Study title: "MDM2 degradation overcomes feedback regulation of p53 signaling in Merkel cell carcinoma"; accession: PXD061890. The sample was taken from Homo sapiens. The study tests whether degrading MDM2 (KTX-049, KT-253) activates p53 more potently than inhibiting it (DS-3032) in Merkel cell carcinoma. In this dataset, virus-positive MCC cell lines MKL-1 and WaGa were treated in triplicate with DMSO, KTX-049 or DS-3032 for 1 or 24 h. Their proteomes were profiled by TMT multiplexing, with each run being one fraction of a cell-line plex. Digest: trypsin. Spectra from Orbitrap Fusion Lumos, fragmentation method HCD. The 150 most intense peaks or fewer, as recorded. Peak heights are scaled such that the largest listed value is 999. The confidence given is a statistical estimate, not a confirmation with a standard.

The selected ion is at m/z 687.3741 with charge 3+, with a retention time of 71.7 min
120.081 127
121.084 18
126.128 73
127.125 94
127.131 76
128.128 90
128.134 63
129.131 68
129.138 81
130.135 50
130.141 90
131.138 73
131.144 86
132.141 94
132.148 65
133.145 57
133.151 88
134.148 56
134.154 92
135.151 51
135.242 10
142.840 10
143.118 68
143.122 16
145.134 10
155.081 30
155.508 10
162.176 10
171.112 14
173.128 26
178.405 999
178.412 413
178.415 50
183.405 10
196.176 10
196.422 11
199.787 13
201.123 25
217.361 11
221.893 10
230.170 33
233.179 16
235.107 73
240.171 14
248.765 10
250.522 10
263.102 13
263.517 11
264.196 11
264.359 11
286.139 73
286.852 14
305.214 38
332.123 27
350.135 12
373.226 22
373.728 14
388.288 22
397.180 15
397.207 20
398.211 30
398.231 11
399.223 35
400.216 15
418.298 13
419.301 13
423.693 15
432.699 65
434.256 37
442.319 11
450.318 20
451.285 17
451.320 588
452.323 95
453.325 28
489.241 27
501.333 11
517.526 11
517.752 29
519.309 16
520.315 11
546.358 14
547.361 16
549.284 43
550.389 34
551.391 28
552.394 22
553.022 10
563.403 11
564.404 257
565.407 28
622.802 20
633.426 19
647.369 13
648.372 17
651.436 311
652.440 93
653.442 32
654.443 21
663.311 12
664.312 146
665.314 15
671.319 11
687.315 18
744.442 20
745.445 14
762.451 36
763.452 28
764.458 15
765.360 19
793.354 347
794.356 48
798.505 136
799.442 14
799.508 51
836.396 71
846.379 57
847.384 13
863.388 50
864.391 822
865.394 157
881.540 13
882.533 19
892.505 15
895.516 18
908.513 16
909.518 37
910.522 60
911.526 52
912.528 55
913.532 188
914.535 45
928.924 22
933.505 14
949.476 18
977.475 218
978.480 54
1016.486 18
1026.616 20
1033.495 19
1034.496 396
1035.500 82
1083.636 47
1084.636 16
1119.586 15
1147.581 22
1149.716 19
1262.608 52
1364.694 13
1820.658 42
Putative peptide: (tmtpro)-EDDEAIGIDFSLK(tmtpro), 99%
Mods: a TMTpro tag on the N-terminus and a TMTpro tag on K13
Formula: C79[13C]14H148N16[15N]4O31
Calculated monoisotopic mass: 2059.0970 Da
Matched intensity: 69%
Bonds covered: 12 of 12
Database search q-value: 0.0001
Source protein: Zinc finger protein 462 (ZNF462, Q96JM2)
Peak annotations: 451.320 (y1) | 564.404 (y2) | 651.436 (y3) | 798.505 (y4) | 913.532 (y5) | 1026.616 (y6) | 1083.636 (y7) | 434.256 (b1) | 549.284 (b2) | 664.312 (b3) | 793.354 (b4) | 864.391 (b5) | 977.475 (b6) | 1034.496 (b7) | 1147.581 (b8) | 1262.608 (b9) | 633.426 (y3-H2O) | 895.516 (y5-H2O) | 846.379 (b5-H2O) | 1016.486 (b7-H2O) | 765.360 (a4) | 836.396 (a5) | 949.476 (a6) | 1119.586 (a8) | 143.118 (int. IG-CO) | 171.112 (int. IG) | 173.128 (int. SL-CO) | 201.123 (int. SL) | 235.107 (int. FS) | 263.102 (int. DF) | 286.139 (int. GID) | 332.123 (int. DFS-H2O) | 350.135 (int. DFS) | 399.223 (int. IGID) | 120.081 (imm. F) | 305.214 (tag ion) | 126.128 (reporter) | 127.125 (reporter) | 127.131 (reporter) | 128.128 (reporter) | 128.134 (reporter) | 129.131 (reporter) | 129.138 (reporter) | 130.135 (reporter) | 130.141 (reporter) | 131.138 (reporter) | 131.144 (reporter) | 132.141 (reporter) | 132.148 (reporter) | 133.145 (reporter) | 133.151 (reporter) | 134.148 (reporter) | 134.154 (reporter) | 135.151 (reporter) | 121.084 (imm. F iso1) | 452.323 (y1 iso1) | 453.325 (y1 iso2) | 565.407 (y2 iso1) | 652.440 (y3 iso1) | 653.442 (y3 iso2) | 654.443 (y3 iso3) | 665.314 (b3 iso1) | 794.356 (b4 iso1) | 799.508 (y4 iso1) | 847.384 (b5-H2O iso1) | 865.394 (b5 iso1) | 914.535 (y5 iso1) | 978.480 (b6 iso1) | 1035.500 (b7 iso1) | 1084.636 (y7 iso1)